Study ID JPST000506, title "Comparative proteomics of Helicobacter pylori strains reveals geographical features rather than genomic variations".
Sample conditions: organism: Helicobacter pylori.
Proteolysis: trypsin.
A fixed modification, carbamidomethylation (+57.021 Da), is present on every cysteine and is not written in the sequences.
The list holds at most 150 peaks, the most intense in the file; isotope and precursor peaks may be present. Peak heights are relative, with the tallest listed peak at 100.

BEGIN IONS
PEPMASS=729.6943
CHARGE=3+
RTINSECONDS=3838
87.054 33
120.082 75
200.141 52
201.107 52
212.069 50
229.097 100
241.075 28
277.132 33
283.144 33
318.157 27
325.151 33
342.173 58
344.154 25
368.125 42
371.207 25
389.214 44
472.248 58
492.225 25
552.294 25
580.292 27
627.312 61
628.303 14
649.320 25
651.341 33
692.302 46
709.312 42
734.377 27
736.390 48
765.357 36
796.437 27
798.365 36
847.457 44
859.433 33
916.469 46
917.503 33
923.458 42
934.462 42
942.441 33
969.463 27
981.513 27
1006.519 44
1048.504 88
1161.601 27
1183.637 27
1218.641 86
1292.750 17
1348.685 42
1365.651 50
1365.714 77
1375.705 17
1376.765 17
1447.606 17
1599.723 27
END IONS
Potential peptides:
  NNLYGM[+15.9949]IFGLNSFDITSHK - fairly confident
Modified residues: oxidation on M6 | Explained intensity: 45% | Neutral mass: 2186.061 Da | Stretches of unproven order: Y4-M6, S12-I15, S17-K19
Peak assignments: {"87.054": "a1", "120.082": "immonium F", "212.069": "b2-NH3", "229.097": "b2", "325.151": "b3-NH3", "342.173": "b3", "371.207": "y3", "472.248": "y4", "709.312": "b6", "916.469": "y8-H2O", "923.458": "y16²⁺", "934.462": "y8", "969.463": "b8", "1048.504": "y9", "1161.601": "y10", "1218.641": "y11", "1348.685": "y12-NH3", "1365.714": "y12"}